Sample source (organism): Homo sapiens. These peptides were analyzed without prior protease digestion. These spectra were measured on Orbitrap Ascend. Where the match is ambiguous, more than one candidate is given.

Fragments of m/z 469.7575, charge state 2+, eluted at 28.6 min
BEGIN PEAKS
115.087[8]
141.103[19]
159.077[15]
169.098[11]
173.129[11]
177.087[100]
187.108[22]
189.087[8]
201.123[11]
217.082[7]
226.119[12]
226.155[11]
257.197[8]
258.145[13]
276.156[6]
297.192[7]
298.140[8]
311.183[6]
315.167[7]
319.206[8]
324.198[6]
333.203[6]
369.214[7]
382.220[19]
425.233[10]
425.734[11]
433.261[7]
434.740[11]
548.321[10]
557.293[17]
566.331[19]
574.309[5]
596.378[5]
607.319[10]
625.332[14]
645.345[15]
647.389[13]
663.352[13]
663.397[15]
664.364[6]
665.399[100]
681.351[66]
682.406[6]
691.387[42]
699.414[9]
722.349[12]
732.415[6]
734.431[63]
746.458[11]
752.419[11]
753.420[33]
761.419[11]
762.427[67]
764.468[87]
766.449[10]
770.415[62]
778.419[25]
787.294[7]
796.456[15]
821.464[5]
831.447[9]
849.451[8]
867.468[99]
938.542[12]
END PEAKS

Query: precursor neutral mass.
937.500 Da. Working: subtract the proton mass 1.00728 from the m/z, then multiply by 2.

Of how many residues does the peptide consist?
Residues: 10.

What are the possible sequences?
1) APGRPPSVSA	high

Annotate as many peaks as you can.
141.10 [a2], 159.08 [y2-H2O], 169.10 [b2], 177.09 [y2], 226.12 [b3], 258.15 [y3-H2O], 276.16 [y3], 311.18 [PGR internal], 382.22 [b4], 425.23 [b9^2+], 557.29 [y6], 645.35 [b7-H2O], 663.35 [b7], 734.43 [a8], 762.43 [b8], 770.42 [y8], 821.46 [a9], 831.45 [b9-H2O], 849.45 [b9], 867.47 [y9]

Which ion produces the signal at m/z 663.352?
The annotation at m/z 663.352 is b7, which stands for the first 7 residues (APGRPPS), charge 1+.